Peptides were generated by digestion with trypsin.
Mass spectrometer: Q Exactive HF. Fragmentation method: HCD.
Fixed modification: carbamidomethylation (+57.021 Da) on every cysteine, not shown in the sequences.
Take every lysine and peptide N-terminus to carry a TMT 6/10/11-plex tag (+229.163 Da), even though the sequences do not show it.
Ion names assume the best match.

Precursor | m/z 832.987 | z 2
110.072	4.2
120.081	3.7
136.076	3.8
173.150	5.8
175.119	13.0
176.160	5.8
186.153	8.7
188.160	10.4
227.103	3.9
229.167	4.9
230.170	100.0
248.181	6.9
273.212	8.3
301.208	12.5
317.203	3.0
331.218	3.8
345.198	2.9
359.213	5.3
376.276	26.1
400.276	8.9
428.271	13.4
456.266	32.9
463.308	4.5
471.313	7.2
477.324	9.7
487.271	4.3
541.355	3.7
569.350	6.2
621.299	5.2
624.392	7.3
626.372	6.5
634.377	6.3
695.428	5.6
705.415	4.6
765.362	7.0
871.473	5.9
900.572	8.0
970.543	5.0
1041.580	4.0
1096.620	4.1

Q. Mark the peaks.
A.
376.28  y1
477.32  y2
624.39  y3
695.43  y4
1096.62  y9
456.27  b2
569.35  b3
626.37  b4
871.47  b7
970.54  b8
1041.58  b9
428.27  a2
541.36  a3
120.08  immonium F
230.17  whole tag

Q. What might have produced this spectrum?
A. PEIGSTGVAFTK (confidence 99%)

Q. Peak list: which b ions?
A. b2, b3, b4, b7, b8 and b9.